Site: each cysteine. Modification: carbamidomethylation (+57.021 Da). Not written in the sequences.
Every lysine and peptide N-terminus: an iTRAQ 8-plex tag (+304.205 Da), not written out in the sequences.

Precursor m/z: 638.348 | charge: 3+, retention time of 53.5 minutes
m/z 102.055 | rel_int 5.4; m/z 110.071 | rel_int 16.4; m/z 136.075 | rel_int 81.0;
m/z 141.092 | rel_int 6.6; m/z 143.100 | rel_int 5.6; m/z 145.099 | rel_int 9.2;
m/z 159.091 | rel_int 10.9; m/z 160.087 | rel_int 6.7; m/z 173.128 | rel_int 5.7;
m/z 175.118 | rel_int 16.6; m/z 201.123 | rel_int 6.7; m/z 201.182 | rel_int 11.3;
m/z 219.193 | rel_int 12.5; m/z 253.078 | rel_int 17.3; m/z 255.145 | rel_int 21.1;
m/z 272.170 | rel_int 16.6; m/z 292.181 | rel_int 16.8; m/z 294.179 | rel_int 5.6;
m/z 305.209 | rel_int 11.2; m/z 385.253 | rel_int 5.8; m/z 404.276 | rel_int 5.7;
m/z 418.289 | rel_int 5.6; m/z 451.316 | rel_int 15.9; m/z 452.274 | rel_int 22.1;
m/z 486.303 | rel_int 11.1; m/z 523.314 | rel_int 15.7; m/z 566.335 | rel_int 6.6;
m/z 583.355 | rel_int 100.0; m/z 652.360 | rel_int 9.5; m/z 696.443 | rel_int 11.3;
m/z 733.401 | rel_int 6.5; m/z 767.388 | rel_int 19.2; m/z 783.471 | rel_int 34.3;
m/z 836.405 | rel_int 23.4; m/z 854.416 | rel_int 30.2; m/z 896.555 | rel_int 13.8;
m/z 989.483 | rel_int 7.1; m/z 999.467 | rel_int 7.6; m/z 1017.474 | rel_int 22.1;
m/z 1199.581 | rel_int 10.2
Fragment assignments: 175.118 (y1), 272.170 (y2), 385.253 (y3), 486.303 (y4), 583.355 (y5), 292.181 (y5 2+), 696.443 (y6), 783.471 (y7), 896.555 (y8), 452.274 (b1), 523.314 (b2), 652.360 (b3), 767.388 (b4), 854.416 (b5), 1017.474 (b6), 255.145 (y2-NH3), 566.335 (y5-NH3), 836.405 (b5-H2O), 999.467 (b6-H2O), 1199.581 (b8-H2O), 989.483 (a6), 173.128 (LS-CO internal), 201.123 (LS internal), 102.055 (immonium E), 136.075 (immonium Y), 305.209 (intact tag)
Rank 1: FAEN(+0.98)SYLSLPTLPR, probability 99%
Modifications: deamidation on N4
Chemical formula: C81[13C]7H137N20[15N]O26
Calculated mass: 1912.0249 Da
Share of listed intensity explained: 80%
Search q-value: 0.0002
Taxon: Penaeus vannamei
Measured neutral mass: 1912.022 Da

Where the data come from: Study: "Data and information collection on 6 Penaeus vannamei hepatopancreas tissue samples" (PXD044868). The sample material stems from Penaeus vannamei. Sample details: material: hepatopancreas; treatment: white spot syndrome virus infection; time: 12 h post infection. Digestion protease: trypsin. Measurements were performed with Q Exactive HF as the instrument.